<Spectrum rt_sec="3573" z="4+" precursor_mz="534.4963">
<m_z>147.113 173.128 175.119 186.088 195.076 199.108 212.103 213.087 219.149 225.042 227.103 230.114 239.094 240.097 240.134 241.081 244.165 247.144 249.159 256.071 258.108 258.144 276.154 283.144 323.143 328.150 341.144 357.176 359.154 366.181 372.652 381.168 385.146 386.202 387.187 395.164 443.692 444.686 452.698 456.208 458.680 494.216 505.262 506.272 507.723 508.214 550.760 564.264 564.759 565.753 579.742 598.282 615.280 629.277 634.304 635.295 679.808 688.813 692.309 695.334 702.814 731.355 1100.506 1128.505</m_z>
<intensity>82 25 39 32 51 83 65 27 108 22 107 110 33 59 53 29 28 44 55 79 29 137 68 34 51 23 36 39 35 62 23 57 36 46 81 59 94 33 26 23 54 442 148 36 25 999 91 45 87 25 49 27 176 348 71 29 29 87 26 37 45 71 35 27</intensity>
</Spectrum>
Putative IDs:
* VFYLGGNPEIEFPETQEK with a calcium ion in place of two protons (+37.947 Da) (unlocalised) 0.40
Peak labels:
147.11 → y1
276.15 → y2
505.26 → y4
634.30 → y5
731.36 → y6
366.18 → y6^2+
247.14 → b2
1128.51 → b10
258.14 → y2-H2O
386.20 → y3-H2O
387.19 → y3-NH3
357.18 → y6-H2O^2+
219.15 → a2
1100.51 → a10

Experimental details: Enzyme: trypsin. These are HCD spectra.